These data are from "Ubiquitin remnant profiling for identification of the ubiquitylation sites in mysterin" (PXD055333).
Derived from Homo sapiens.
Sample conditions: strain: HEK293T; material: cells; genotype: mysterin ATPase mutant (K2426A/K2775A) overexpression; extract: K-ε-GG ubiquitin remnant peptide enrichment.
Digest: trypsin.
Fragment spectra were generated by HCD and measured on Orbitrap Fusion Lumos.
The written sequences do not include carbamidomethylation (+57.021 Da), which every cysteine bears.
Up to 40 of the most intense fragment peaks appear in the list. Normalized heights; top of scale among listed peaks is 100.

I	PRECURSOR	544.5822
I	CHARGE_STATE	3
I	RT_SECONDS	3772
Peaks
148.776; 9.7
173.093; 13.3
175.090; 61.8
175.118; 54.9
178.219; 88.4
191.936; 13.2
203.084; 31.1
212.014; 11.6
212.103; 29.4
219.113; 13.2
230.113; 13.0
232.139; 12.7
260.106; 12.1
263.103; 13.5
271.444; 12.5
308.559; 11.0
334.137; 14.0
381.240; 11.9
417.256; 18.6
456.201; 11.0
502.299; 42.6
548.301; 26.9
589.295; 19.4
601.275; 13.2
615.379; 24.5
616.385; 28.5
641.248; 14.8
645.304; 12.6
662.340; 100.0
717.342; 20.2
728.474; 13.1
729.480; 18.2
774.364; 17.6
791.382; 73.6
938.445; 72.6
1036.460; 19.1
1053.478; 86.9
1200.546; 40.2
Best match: MAGTAFDFENMK[+114.0429]R, probability 99%
Modifications: a diglycine remnant of ubiquitin on K12; Molecular formula: C69H106N20O22S2; Precursor error: +1.0 ppm; Intensity explained: 63%; Cleavages seen: 10 of 12; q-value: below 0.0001; Protein: Rab GDP dissociation inhibitor alpha (GDI1, P31150); Position in protein: 424-436; Measured neutral mass: 1630.725 Da
Interpreted peaks: TA internal = 173.093 | a2 = 175.090 | y1 = 175.118 | b2 = 203.084 | AGT-H2O internal = 212.103 | AF internal = 219.113 | AGT internal = 230.113 | b3 = 260.106 | FD internal = 263.103 | AFD internal = 334.137 | y2 = 417.256 | y3 = 548.301 | y4 = 662.340 | y5 = 791.382 | y6 = 938.445 | y7-NH3 = 1036.460 | y7 = 1053.478 | y8 = 1200.546